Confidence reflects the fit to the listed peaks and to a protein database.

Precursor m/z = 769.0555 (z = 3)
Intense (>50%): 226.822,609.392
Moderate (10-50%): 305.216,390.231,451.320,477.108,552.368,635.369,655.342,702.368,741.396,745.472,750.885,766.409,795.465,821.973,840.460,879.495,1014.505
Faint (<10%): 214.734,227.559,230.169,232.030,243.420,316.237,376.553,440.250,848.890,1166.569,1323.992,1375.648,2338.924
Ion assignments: 305.22 cleaved tag | 451.32 y1 | 552.37 y2 | 609.39 y3 | 635.37 b4 | 766.41 b5 | 795.47 y4 | 879.50 b6 | 1166.57 b9
Top hit: (+304.21)-ASATMIGDDETNWGTK(+304.21)
Confidence: 0.99
Molecular formula: C86[13C]14H159N21[15N]4O34S | Theoretical neutral mass: 2304.1553 Da | Precursor error: -4.6 ppm | Bonds covered: 8 of 15 | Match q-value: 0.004 | Order taken from the database: A1-T4, G7-D9, E10-N12

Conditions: Proteolysis was carried out with trypsin. Instrument of acquisition: Orbitrap Fusion Lumos.